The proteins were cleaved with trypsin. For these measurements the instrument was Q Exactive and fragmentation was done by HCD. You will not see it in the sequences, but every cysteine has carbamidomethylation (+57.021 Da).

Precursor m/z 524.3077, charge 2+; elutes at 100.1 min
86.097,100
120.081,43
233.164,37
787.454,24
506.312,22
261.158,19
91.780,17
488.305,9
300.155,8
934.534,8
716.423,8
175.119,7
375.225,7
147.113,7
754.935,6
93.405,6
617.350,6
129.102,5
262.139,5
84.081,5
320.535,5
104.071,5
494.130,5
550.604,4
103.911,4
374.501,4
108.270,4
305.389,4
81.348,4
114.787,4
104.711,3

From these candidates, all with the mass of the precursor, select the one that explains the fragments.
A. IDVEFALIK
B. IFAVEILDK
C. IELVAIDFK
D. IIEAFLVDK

Final answer: B, IFAVEILDK. Counting the matched b and y ions gives 2 for A, 9 for B, 2 for C and 3 for D.

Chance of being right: 0.99
Ions assigned: Imm-K-NH3 = 84.081 | Imm-L/I = 86.097 | Imm-F = 120.081 | y1-H2O = 129.102 | y1 = 147.113 | a2 = 233.164 | b2 = 261.158 | y2 = 262.139 | internal AVE = 300.155 | y3 = 375.225 | y4 = 488.305 | y5 = 617.350 | y6 = 716.423 | y7 = 787.454 | y8 = 934.534